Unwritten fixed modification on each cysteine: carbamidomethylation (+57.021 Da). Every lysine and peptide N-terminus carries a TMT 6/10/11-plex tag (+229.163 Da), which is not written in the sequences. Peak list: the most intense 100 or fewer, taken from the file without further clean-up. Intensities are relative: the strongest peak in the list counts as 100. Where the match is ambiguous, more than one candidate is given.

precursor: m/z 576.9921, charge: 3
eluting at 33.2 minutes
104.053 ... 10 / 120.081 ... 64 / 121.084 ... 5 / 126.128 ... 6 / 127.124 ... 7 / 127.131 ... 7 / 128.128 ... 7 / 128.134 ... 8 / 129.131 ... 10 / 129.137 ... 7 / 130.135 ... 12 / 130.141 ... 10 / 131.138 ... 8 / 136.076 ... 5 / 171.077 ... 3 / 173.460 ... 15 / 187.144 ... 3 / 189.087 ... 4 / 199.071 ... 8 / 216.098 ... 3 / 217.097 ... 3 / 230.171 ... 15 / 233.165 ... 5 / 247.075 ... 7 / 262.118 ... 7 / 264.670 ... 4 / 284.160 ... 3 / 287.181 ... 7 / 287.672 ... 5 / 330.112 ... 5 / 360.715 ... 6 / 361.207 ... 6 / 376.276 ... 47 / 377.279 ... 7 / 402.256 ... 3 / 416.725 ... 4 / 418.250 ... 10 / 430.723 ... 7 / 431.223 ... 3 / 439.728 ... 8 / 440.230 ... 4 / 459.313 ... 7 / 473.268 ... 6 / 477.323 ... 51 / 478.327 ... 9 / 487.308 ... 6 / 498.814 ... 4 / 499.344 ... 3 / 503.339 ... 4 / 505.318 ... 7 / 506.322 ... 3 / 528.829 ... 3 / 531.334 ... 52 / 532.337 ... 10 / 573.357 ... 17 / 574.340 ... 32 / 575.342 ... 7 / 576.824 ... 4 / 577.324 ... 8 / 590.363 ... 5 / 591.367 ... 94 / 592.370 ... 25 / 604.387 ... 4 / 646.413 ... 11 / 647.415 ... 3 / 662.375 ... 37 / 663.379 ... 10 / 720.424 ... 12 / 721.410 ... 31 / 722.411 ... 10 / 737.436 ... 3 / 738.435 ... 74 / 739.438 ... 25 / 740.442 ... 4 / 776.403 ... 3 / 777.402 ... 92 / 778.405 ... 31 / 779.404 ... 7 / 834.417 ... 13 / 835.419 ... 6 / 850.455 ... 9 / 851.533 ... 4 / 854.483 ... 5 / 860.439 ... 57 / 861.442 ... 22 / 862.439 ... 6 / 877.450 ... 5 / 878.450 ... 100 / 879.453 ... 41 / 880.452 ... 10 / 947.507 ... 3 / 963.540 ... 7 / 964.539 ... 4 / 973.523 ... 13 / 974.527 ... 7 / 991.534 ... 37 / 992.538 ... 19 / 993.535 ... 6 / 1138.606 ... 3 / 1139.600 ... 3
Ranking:
1) STLMDTLFNTK (prob. 99%)
Formula: C71[13C]8H131N15[15N]2O23S
Mass error: +0.6 ppm
Share of listed intensity explained: 87%
Neutral mass: 1727.954 Da
Order taken from the database: S1-T2
Marked peaks:
376.276 → y1 +K
477.323 → y2 +T
591.367 → y3 +N
738.435 → y4 +F
418.250 → b2 +ST
531.334 → b3 +L
662.375 → b4 +M
777.402 → b5 +D
878.450 → b6 +T
991.534 → b7 +L
1138.606 → b8 +F
459.313 → y2-H2O
573.357 → y3-H2O
574.340 → y3-NH3
287.181 → y3-H2O^2
287.672 → y3-NH3^2
720.424 → y4-H2O
721.410 → y4-NH3
360.715 → y4-H2O^2
361.207 → y4-NH3^2
860.439 → b6-H2O
973.523 → b7-H2O
503.339 → a3
850.455 → a6
963.540 → a7
216.098 → int NT
247.075 → int MD
262.118 → int FN
104.053 → Imm-M
120.081 → Imm-F
230.171 → whole tag
126.128 → tag reporter
127.124 → tag reporter
127.131 → tag reporter
128.128 → tag reporter
128.134 → tag reporter
129.131 → tag reporter
129.137 → tag reporter
130.135 → tag reporter
130.141 → tag reporter
131.138 → tag reporter
121.084 → Imm-F iso1
377.279 → y1 iso1
478.327 → y2 iso1
532.337 → b3 iso1
575.342 → y3-NH3 iso1
592.370 → y3 iso1
663.379 → b4 iso1
722.411 → y4-NH3 iso1
739.438 → y4 iso1
740.442 → y4 iso2
778.405 → b5 iso1
779.404 → b5 iso2
861.442 → b6-H2O iso1
862.439 → b6-H2O iso2
879.453 → b6 iso1
880.452 → b6 iso2
964.539 → a7 iso1
974.527 → b7-H2O iso1
992.538 → b7 iso1
993.535 → b7 iso2
1139.600 → b8 iso1

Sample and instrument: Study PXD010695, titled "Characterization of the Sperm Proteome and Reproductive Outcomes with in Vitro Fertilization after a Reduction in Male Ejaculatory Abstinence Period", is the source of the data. The sample is from Homo sapiens. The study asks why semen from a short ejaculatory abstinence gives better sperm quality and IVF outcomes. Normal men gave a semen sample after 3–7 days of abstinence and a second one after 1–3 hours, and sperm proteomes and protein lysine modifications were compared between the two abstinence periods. Conditions of this sample: material: sperm from semen; clinical group: normal. Digestion: trypsin. These are HCD spectra acquired on Orbitrap Fusion.